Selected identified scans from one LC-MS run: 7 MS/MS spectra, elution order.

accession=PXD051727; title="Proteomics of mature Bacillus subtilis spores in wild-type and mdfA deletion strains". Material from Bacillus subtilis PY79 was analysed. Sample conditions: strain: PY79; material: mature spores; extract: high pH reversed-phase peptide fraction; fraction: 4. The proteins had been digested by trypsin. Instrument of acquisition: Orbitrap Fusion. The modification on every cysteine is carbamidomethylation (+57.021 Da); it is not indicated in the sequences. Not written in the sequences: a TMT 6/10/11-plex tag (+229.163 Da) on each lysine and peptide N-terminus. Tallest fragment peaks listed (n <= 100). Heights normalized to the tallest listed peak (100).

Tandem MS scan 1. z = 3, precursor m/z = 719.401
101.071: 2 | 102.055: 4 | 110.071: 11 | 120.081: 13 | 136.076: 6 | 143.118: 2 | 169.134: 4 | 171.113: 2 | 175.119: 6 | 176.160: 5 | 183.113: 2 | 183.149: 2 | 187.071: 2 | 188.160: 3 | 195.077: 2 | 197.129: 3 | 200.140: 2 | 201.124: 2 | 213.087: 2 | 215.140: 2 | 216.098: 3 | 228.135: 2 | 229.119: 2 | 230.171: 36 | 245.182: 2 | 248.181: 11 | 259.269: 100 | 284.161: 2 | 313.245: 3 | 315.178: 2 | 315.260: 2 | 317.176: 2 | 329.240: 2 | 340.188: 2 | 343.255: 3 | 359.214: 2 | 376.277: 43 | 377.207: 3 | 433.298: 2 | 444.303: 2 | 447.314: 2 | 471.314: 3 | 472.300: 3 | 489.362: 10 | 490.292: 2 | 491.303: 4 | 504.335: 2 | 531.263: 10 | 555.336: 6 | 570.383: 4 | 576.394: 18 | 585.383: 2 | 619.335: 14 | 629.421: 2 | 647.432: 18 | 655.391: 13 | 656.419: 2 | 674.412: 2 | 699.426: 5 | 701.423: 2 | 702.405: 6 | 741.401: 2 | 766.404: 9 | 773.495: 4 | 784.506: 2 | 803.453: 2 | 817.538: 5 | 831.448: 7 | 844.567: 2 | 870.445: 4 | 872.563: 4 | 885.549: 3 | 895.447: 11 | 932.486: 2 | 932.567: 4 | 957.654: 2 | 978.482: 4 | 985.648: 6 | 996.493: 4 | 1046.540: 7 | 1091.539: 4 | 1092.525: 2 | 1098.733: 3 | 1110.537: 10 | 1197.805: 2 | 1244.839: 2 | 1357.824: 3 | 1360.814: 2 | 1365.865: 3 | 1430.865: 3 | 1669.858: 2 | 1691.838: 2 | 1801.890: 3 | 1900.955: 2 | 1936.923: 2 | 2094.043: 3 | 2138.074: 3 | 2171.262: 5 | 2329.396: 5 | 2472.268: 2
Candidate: M[Oxidation]LEFETNIDGLASIK with an M+1 precursor
How sure: 99%
Lower-ranked matches: none close
Interpreted peaks:
376.277	y1
230.171	intact tag
647.432	y4
576.394	y3
619.335	b3
120.081	immonium F
895.447	b5
1110.537	b7
489.362	y2
766.404	b4
831.448	b5-CH4SO
1046.540	b7-CH4SO
555.336	b3-CH4SO
702.405	b4-CH4SO
817.538	y6
102.055	immonium E
978.482	b6-H2O
932.567	y7
996.493	b6
377.207	b1
490.292	b2
245.182	y2++
629.421	y4-H2O
1092.525	b7-H2O

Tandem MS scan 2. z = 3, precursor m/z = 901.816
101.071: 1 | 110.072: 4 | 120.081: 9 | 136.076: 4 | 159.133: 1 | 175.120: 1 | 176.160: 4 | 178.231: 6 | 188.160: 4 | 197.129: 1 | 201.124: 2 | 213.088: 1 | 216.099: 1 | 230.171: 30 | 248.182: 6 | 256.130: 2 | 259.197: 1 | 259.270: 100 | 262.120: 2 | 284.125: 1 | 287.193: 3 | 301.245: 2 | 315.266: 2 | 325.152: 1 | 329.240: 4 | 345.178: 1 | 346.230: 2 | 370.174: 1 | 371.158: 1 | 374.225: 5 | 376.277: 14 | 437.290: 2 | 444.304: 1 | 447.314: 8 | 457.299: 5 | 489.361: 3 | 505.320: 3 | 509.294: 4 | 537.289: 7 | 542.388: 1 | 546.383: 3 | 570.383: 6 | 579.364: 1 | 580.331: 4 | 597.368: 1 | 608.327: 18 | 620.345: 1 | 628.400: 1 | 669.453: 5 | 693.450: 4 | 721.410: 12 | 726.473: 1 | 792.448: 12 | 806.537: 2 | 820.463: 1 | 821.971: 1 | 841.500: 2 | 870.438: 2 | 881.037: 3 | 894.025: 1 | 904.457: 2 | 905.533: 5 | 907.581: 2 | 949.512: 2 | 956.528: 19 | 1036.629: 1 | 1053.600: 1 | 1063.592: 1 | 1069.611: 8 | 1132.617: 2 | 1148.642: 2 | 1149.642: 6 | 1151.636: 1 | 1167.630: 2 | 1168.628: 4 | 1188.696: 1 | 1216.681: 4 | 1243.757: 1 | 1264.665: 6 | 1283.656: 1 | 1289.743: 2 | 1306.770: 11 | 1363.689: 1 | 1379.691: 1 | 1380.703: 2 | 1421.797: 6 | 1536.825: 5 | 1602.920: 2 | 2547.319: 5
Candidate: GSYAIALFDN[Deamidated]DNRETIFVAK
How sure: 90%
Lower-ranked matches: none close
Interpreted peaks:
230.171	intact tag
608.327	b4
376.277	y1
721.410	b5
792.448	b6
1306.770	y9
120.081	immonium F
447.314	y2
537.289	b3
1421.797	y10
1536.825	y11
905.533	b7
374.225	b2
580.331	a4
693.450	y4
509.294	a3
136.076	immonium Y
546.383	y3
287.193	b1
907.581	y6
1289.743	y9-NH3
346.230	a2
806.537	y5
1167.630	b9
1036.629	y7
259.197	a1

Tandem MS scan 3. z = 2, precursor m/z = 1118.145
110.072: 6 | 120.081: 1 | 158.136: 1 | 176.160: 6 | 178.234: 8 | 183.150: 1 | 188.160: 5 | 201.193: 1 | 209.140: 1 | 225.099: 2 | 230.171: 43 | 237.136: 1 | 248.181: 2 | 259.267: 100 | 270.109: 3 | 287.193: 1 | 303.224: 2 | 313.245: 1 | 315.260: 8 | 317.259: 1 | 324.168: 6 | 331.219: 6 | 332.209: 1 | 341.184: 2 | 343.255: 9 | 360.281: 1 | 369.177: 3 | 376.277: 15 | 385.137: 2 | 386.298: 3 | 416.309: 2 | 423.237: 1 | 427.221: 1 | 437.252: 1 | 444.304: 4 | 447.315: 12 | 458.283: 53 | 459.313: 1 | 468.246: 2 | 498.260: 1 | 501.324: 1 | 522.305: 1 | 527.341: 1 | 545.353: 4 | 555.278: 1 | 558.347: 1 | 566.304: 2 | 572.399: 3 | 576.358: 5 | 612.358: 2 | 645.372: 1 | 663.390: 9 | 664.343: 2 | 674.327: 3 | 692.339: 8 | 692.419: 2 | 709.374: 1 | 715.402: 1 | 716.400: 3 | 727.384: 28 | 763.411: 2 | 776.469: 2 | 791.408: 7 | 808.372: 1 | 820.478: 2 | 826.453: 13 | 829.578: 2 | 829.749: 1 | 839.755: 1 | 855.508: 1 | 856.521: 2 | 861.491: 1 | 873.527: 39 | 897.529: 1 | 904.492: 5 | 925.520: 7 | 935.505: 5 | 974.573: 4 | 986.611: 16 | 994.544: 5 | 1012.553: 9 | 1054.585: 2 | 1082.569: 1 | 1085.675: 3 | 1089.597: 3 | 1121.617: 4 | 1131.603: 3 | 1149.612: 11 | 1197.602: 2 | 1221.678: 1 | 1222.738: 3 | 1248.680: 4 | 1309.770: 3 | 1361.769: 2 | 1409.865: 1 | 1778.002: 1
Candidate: IDPGDVVSHVLPLSEAK with an M+1 precursor
How sure: 99%
Lower-ranked matches: none close
Interpreted peaks:
458.283	b2
230.171	intact tag
873.527	y6
727.384	b5
986.611	y7
376.277	y1
826.453	b6
447.315	y2
1149.612	b9
343.255	b1
1012.553	b8
663.390	y4
315.260	a1
925.520	b7
110.072	immonium H
324.168	VSH internal
576.358	y3
994.544	b8-H2O
1248.680	b10
1121.617	a9
270.109	DPG internal
369.177	PGDV internal
1131.603	b9-H2O
1085.675	y8
1222.738	y9
1309.770	y10
225.099	SH internal
1361.769	b11
776.469	y5
468.246	PGDVV internal
566.304	b9-H2O++
612.358	b4
385.137	DPGD internal
855.508	y6-H2O
555.278	PGDVVS internal
897.529	a7
423.237	VVSH internal
527.341	a3
709.374	b5-H2O
427.221	PLSE internal
498.260	PLSEA internal
237.136	HV internal
209.140	HV-CO internal
645.372	y4-H2O
558.347	y3-H2O
437.252	SHVL internal

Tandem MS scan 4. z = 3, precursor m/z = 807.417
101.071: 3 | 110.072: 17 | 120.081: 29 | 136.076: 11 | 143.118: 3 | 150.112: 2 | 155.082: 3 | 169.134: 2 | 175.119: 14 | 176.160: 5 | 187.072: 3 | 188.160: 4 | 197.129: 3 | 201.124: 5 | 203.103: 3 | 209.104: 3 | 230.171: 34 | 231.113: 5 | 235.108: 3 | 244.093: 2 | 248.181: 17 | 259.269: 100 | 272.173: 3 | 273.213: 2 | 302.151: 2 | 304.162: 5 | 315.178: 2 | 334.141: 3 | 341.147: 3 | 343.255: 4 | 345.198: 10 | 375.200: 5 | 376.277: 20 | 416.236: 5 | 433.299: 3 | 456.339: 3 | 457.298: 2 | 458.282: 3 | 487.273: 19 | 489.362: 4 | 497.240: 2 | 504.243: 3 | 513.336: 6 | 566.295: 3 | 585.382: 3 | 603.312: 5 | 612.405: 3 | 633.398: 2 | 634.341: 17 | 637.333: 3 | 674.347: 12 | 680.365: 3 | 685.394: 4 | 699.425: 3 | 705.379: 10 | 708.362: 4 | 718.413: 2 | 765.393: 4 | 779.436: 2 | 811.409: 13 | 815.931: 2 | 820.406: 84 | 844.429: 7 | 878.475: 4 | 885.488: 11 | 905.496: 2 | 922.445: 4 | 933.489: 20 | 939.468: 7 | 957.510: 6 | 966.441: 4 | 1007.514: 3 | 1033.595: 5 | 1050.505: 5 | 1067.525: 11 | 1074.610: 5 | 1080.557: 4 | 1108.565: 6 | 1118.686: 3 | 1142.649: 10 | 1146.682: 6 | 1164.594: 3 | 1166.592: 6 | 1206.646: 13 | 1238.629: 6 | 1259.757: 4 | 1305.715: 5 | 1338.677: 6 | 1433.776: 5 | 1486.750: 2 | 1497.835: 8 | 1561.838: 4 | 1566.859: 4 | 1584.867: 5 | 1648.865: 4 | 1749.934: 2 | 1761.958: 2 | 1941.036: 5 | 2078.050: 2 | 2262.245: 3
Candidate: DAAFADIFTAVQQHAVEAER with an M+2 precursor
How sure: 99%
Lower-ranked matches: none close
Interpreted peaks:
820.406	b6
230.171	intact tag
120.081	immonium F
933.489	b7
487.273	b3
634.341	b4
110.072	immonium H
175.119	y1
811.409	y7
674.347	y6
1067.525	y9
705.379	b5
345.198	b1
939.468	y8
1166.592	y10
1338.677	y12
1050.505	y9-NH3
375.200	y3
416.236	b2
603.312	y5
304.162	y2
1080.557	b8
922.445	y8-NH3
101.071	immonium Q
187.072	AD internal
504.243	y4
334.141	FAD internal
209.104	HA internal
905.496	a7

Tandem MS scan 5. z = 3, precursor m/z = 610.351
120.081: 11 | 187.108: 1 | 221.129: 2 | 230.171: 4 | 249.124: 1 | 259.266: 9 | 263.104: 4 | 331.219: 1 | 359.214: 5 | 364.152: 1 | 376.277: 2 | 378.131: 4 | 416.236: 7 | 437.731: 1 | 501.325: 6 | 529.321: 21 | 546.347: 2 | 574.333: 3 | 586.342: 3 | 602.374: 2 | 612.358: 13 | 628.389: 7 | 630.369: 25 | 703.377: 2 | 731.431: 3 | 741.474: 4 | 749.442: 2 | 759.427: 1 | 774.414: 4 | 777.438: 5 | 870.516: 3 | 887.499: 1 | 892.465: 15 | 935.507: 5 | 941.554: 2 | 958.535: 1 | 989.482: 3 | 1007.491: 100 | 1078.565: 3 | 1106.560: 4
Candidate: ADIVIEALAEGQITR with an M+1 precursor
How sure: 99%
Lower-ranked matches: none close
Interpreted peaks:
529.321	b3
628.389	b4
416.236	b2
501.325	a3
741.474	b5
230.171	intact tag
774.414	y7
870.516	b6
574.333	y5
941.554	b7
703.377	y6
887.499	y8
958.535	y9

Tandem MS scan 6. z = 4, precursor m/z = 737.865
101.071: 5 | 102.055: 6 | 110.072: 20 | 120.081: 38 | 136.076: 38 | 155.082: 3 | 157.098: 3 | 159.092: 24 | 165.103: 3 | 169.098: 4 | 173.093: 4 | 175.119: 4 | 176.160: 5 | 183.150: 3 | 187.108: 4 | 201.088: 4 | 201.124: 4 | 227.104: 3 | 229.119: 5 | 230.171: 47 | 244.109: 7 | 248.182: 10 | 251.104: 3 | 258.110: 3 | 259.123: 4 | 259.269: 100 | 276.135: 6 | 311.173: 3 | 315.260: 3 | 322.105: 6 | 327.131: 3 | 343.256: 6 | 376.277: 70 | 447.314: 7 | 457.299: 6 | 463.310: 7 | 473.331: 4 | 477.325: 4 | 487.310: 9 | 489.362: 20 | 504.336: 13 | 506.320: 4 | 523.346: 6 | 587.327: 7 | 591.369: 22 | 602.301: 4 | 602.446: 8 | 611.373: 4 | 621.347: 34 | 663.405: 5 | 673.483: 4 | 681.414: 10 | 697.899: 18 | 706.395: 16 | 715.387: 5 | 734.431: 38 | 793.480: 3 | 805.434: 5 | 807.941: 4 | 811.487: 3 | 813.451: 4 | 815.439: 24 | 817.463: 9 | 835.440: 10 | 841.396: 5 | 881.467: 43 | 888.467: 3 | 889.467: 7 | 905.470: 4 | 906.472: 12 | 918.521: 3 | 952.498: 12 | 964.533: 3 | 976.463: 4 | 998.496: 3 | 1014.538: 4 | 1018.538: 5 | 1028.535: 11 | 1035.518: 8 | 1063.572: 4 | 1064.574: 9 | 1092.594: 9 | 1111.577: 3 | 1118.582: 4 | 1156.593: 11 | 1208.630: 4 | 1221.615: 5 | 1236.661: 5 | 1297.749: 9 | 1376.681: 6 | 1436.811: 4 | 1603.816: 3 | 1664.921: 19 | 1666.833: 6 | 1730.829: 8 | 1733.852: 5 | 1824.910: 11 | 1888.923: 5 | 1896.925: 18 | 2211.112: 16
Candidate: LYDLM[Oxidation]FQYGWYSVEAEDSQK with an M+2 precursor
How sure: 99%
Lower-ranked matches: none close
Interpreted peaks:
376.277	y1
230.171	intact tag
881.467	b5
120.081	immonium F
136.076	immonium Y
734.431	b4
621.347	b3
159.092	immonium W
591.369	y3
706.395	y4
504.336	y2
906.472	y6
1028.535	b6
1156.593	b7
835.440	y5
1092.594	b7-CH4SO
487.310	y2-NH3
817.463	b5-CH4SO
1035.518	y7
244.109	GW internal
889.467	y6-H2O M+1
276.135	FQ internal
343.256	b1
102.055	immonium E
1376.681	b9
1221.615	y9
229.119	DL internal
101.071	immonium Q
506.320	b2
173.093	EA-CO internal
169.098	SV-H2O internal
201.088	EA internal
201.124	DL-CO internal
187.108	SV internal
888.467	y6-H2O
964.533	b6-CH4SO
315.260	a1
251.104	YS internal

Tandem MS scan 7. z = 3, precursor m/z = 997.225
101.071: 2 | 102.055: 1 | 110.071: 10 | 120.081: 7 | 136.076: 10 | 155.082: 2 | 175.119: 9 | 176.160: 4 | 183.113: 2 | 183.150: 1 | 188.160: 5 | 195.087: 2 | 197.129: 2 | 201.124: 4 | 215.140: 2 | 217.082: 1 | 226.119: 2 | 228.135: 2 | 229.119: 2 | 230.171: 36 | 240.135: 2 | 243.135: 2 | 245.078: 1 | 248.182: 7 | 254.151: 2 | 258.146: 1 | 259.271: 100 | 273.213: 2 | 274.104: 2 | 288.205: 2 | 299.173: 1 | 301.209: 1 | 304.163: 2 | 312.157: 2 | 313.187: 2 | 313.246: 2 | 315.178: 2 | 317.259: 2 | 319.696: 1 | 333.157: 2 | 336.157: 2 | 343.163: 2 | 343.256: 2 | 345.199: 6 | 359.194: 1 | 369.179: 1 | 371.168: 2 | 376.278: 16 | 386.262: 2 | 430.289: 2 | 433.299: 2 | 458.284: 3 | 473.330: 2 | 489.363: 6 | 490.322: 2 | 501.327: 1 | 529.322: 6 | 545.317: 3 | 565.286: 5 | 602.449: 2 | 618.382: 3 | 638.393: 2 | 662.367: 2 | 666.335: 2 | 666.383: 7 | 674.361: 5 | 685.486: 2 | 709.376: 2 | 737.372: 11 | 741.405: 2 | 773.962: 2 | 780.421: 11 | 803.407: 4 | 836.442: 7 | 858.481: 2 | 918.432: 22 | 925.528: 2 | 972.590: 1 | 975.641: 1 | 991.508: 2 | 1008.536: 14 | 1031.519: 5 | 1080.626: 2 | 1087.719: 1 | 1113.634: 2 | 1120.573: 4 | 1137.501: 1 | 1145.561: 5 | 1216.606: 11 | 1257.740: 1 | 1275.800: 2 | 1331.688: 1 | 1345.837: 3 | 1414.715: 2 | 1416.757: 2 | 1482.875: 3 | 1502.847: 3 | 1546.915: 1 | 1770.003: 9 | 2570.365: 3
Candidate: DLSEEDINALLAEAGELKQNK with an M+2 precursor
How sure: 99%
Lower-ranked matches: none close
Interpreted peaks:
230.171	intact tag
918.432	b6
376.278	y1
1216.606	b9
345.199	b1
1031.519	b7
1145.561	b8
674.361	b4
803.407	b5
458.284	b2
618.382	y3
1345.837	y8
545.317	b3
101.071	immonium Q
490.322	y2
430.289	a2
102.055	immonium E
975.641	y4